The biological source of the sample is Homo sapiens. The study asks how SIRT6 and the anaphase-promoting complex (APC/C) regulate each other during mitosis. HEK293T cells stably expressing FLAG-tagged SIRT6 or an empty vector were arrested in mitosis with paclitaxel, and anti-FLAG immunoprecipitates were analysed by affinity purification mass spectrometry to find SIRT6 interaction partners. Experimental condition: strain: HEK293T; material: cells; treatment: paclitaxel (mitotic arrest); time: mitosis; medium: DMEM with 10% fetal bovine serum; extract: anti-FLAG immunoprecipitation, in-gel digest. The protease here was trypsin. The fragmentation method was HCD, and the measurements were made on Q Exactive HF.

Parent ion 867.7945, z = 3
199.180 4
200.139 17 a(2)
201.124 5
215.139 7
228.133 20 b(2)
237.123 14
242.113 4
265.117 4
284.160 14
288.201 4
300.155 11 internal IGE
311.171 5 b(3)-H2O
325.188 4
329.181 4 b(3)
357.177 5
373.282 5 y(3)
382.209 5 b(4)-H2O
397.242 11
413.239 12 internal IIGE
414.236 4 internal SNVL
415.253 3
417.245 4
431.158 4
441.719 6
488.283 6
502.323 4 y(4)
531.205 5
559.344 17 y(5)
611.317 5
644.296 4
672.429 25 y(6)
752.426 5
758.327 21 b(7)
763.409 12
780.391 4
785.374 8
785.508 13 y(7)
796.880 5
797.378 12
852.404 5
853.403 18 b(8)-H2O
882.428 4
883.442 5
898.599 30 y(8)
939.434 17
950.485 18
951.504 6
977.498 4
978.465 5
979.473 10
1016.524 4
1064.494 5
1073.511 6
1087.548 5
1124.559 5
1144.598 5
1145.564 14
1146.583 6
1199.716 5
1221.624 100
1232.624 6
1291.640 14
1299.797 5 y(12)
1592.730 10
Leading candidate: (+57.02)-VATAQDDITGDGTTSNVLIIGELLK (confidence 40%)